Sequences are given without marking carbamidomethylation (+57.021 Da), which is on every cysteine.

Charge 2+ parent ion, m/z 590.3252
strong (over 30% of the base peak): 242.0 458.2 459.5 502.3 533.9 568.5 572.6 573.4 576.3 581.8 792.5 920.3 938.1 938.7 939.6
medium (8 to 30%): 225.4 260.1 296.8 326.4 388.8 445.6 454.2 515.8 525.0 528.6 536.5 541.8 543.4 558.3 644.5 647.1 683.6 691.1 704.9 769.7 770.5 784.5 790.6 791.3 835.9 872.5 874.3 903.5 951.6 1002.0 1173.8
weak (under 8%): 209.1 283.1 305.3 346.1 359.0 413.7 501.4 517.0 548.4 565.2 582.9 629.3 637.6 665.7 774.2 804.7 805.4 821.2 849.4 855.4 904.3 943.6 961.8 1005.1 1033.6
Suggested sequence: LQM[Oxidation]FEGVVLK
Reliability: secure
Close rivals: none in contention
Formula: C54H90N12O15S
Calculated mass: 1178.6369 Da
Explained intensity: 32%
Bonds covered: 8 of 9
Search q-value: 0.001
Protein: Large ribosomal subunit protein bL19 (rplS, A0A136WDR0)
Order not shown by the fragments: E5-G6
Assigned peaks: 260.1 is y2, 458.2 is y4, 644.5 is y6, 791.3 is y7, 938.7 is y8, 533.9 is y9²⁺, 242.0 is b2, 388.8 is b3, 821.2 is b7, 920.3 is b8, 1033.6 is b9, 774.2 is y7-NH3, 647.1 is b5-H2O, 939.6 is y8 isotope

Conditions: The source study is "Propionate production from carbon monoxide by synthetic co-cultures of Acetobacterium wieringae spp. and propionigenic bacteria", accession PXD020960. Organisms in this study: Acetobacterium wieringae and Anaerotignum neopropionicum DSM 3847. The sample: strain: Acetobacterium wieringae strain JM + Anaerotignum neopropionicum DSM 3847; material: cell pellet; treatment: carbon monoxide with 20 mM acetate; medium: basal medium with 1 mM formate, 0.1 g/L yeast extract, 20 mM acetate, CO/N2/CO2 (50:30:20) headspace; time: day 15; extract: SDS lysate, in-gel trypsin digest; fraction: gel slice 4. Protein digestion was performed with trypsin. MS instrument: LTQ Orbitrap | fragmentation: CID. Fragments were measured at unit resolution, so match them within 0.5 m/z.